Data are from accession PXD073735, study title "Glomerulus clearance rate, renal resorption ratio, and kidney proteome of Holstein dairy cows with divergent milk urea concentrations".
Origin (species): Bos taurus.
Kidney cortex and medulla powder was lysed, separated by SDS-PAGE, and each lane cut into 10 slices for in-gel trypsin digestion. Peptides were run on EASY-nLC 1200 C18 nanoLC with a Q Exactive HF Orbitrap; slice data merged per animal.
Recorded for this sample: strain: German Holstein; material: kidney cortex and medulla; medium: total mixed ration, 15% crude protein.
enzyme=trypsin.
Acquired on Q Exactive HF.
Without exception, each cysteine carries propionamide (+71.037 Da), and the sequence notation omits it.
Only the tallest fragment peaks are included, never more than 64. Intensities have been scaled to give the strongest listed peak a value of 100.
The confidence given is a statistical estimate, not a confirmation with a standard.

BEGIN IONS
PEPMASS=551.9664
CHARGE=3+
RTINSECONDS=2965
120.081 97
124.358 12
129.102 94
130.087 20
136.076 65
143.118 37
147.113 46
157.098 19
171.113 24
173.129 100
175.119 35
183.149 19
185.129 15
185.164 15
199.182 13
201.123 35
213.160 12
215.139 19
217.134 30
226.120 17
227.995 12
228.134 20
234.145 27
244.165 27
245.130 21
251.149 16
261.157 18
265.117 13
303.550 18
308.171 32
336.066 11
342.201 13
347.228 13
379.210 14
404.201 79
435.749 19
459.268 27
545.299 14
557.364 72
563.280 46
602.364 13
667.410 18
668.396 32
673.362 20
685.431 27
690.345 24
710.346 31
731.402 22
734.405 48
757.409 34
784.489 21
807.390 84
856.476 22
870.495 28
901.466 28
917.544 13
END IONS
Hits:
#1 YTKIVEIPFNSTNK | firm, 99%
Mods: none
Molecular formula: C76H120N18O23
Theoretical neutral mass: 1652.8774 Da
Precursor mass error: -0.0 ppm
Bonds covered: 7 of 13
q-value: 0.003
Protein's organism: Bos taurus
Observed mass: 1652.877 Da
Labelled peaks: 120.081 F immonium; 129.102 y1-18; 130.087 y1-17; 136.076 Y immonium; 147.113 y1; 261.157 y2; 265.117 b2; 342.201 internal IVE; 404.201 y7^2; 563.280 y5; 710.346 y6; 734.405 b6; 807.390 y7
Probable second peptide in the scan: KKELEEIVQPIISK/3 at m/z 552.00, with 234.145 y2; 347.228 y3; 557.364 y5; 757.409 b6; 784.489 y7; 870.495 b7